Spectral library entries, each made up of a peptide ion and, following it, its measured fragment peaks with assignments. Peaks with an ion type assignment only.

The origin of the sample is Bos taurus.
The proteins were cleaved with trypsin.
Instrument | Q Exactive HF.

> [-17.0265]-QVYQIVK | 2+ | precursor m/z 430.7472
	72.081 = 26 (imm V)
	84.045 = 11 (a1)
	84.081 = 18 (imm K-NH3)
	86.097 = 76 (imm L/I)
	101.071 = 13 (imm Q)
	129.102 = 16 (y1-H2O)
	130.086 = 35 (y1-NH3)
	136.075 = 100 (imm Y)
	147.113 = 57 (y1)
	183.113 = 60 (a2)
	211.107 = 8 (b2)
	228.170 = 7 (y2-H2O)
	246.181 = 26 (y2)
	292.129 = 31 (YQ internal)
	359.264 = 18 (y3)
	374.168 = 13 (b3)
	391.197 = 7 (VYQ internal)
	405.209 = 10 (YQI internal)
	470.295 = 15 (y4-NH3)
	487.318 = 17 (y4)
	502.226 = 8 (b4)
	650.379 = 9 (y5)
Probability: 99%

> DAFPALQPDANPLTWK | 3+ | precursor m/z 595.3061
	129.102 = 23 (y1-H2O)
	141.102 = 21 (PA-CO internal)
	147.113 = 19 (y1)
	159.077 = 37 (a2)
	159.092 = 12 (imm W)
	169.097 = 54 (PA internal)
	187.072 = 34 (b2)
	213.087 = 30 (PD internal)
	242.149 = 15 (LQ internal)
	282.181 = 32 (PAL internal)
	316.167 = 11 (y2-NH3)
	333.192 = 18 (y2)
	334.140 = 25 (b3)
	398.168 = 12 (PDAN internal)
	410.239 = 39 (PALQ internal)
	434.235 = 25 (y3)
	502.230 = 34 (b5)
	521.274 = 26 (y9²⁺)
	576.293 = 12 (y10-H2O²⁺)
	615.315 = 12 (b6)
	644.376 = 50 (y5)
	829.459 = 23 (y7)
	944.482 = 15 (y8)
	1041.536 = 100 (y9)
Probability: 99%

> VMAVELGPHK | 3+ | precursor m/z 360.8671
	84.081 = 33 (imm K-NH3)
	86.097 = 75 (imm L/I)
	102.055 = 13 (imm E)
	104.053 = 56 (imm M)
	110.071 = 21 (imm H)
	129.103 = 31 (y1-H2O)
	130.086 = 15 (y1-NH3)
	143.118 = 100 (AV-CO internal)
	147.113 = 32 (y1)
	171.113 = 55 (AV internal)
	175.090 = 44 (MA-CO internal)
	203.085 = 41 (MA internal)
	203.121 = 71 (a2)
	229.118 = 15 (VE internal)
	231.116 = 18 (b2)
	284.172 = 13 (y2)
	300.156 = 13 (AVE internal)
	302.153 = 19 (b3)
	331.684 = 19 (y6-H2O²⁺)
	381.223 = 18 (y3)
	390.224 = 21 (y7²⁺)
	425.742 = 14 (y8²⁺)
	438.246 = 54 (y4)
	551.330 = 53 (y5)
	662.360 = 27 (y6-H2O)
	680.373 = 60 (y6)
	779.439 = 28 (y7)
	850.475 = 15 (y8)
Probability: 99%

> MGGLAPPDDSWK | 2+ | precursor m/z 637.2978
	104.053 = 20 (imm M)
	129.102 = 25 (y1-H2O)
	130.086 = 14 (y1-NH3)
	147.113 = 18 (y1)
	171.114 = 8 (GL internal)
	189.069 = 12 (b2)
	228.134 = 12 (GGL internal)
	246.090 = 32 (b3)
	299.172 = 30 (GGLA internal)
	402.210 = 10 (y3-H2O)
	422.695 = 10 (y7²⁺)
	747.327 = 13 (y6)
	826.368 = 15 (y7-H2O)
	844.381 = 100 (y7)
	915.426 = 12 (y8)
Probability: 99%

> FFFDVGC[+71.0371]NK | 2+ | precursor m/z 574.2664
	84.081 = 9 (imm K-NH3)
	120.081 = 100 (imm F)
	129.103 = 19 (y1-H2O)
	130.087 = 6 (y1-NH3)
	147.113 = 7 (y1)
	261.157 = 10 (y2)
	267.149 = 63 (a2)
	295.143 = 16 (b2)
	492.217 = 19 (y4)
	591.292 = 16 (y5)
	706.317 = 17 (y6)
	853.388 = 26 (y7)
Probability: 99%